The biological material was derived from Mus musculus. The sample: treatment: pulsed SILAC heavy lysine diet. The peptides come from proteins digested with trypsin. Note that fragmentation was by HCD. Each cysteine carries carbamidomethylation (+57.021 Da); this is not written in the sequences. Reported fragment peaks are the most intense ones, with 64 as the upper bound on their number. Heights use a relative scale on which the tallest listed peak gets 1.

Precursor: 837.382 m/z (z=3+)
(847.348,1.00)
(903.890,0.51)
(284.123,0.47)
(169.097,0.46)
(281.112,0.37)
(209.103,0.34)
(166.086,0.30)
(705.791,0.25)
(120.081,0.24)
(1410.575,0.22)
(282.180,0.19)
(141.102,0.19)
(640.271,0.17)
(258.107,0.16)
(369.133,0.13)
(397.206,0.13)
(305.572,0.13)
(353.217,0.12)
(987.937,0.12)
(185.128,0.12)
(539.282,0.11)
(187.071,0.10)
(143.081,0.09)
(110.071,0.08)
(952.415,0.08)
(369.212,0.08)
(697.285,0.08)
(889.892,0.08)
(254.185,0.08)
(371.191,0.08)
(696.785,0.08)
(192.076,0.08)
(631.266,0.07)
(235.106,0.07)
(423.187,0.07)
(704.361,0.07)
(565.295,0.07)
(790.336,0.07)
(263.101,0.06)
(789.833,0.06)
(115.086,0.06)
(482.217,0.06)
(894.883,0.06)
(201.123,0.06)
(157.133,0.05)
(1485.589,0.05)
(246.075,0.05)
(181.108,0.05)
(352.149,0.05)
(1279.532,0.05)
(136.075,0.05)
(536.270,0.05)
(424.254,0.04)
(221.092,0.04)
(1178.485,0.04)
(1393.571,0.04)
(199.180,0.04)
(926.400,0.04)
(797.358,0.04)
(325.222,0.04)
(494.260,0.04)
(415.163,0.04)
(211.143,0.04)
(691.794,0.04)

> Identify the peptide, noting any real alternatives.
  AHCLSEVEHDTMPADLPAIAADF 0.99

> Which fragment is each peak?
847.348 [b15++] | 903.890 [b16++] | 284.123 [int. PAD] | 169.097 [int. PA] | 281.112 [y2] | 209.103 [b2] | 166.086 [y1] | 705.791 [b12++] | 120.081 [imm. F] | 1410.575 [b12] | 282.180 [int. LPA] | 141.102 [int. PA-CO] | 640.271 [b11++] | 258.107 [int. AAD] | 369.133 [b3] | 397.206 [int. PADL] | 353.217 [int. PAIA] | 987.937 [b18++] | 185.128 [int. AI] | 539.282 [int. PAIAAD] | 187.071 [int. AD] | 143.081 [int. AA] | 110.071 [imm. H] | 952.415 [b17++] | 697.285 [b12-H2O++ 13C] | 371.191 [int. IAAD] | 696.785 [b12-H2O++] | 631.266 [b11-H2O++] | 423.187 [y4] | 704.361 [y7] | 565.295 [int. PADLPA] | 790.336 [b14++ 13C] | 263.101 [y2-H2O] | 789.833 [b14++] | 115.086 [int. AA-CO] | 482.217 [b4] | 894.883 [b16-H2O++] | 201.123 [int. LS] | 157.133 [int. AI-CO] | 181.108 [a2] | 352.149 [y3] | 1279.532 [b11] | 536.270 [y5] | 424.254 [int. PAIAA] | 1178.485 [b10] | 926.400 [b8] | 797.358 [b7] | 494.260 [int. PADLP] | 415.163 [int. MPAD] | 211.143 [int. LP]